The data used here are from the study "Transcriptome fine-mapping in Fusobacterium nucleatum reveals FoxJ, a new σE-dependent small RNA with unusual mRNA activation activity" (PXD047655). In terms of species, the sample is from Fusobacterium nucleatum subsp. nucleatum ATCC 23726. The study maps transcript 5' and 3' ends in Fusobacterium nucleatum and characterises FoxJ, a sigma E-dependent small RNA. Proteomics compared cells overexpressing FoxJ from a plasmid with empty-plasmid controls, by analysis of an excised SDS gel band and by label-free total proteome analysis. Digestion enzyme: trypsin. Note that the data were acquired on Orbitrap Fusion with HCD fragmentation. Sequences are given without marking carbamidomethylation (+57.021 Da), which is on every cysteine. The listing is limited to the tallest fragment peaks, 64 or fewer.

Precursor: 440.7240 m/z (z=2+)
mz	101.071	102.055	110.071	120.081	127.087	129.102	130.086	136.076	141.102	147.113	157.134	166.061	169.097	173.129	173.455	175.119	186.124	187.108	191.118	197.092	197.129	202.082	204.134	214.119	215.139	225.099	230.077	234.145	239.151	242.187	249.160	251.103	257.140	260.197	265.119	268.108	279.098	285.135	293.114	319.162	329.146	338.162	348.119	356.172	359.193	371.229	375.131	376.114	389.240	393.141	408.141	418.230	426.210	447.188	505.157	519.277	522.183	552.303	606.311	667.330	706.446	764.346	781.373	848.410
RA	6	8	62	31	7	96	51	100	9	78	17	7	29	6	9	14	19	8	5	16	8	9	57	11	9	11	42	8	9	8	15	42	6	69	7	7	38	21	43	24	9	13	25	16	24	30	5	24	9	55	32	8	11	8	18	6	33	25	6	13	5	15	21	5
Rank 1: VNDYEIK
Chance of being right: 99%
Next best: none in contention
Modifications: none | Molecular formula: C39H61N9O14 | Error: -0.4 ppm | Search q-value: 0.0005 | Source protein: ABC transporter, substrate-binding protein, family 5 (HMPREF0397_0075, D5RA40) | Measured neutral mass: 879.433 Da
Peak assignments: 102.055: imm. E, 129.102: y1-18, 130.086: y1-17, 136.076: imm. Y, 147.113: y1, 186.124: a2, 197.092: b2-17, 214.119: b2, 242.187: y2-18, 260.197: y2, 329.146: b3, 371.229: y3-18, 389.240: y3, 393.141: NDY internal, 408.141: DYE internal, 522.183: NDYE internal, 552.303: y4, 667.330: y5, 764.346: y6-17, 781.373: y6
Likely interfering peptide: IAFHSNQTVDGK (3+), giving 204.134: y2, 319.162: y3, 418.230: y4, 519.277: y5, 848.410: y8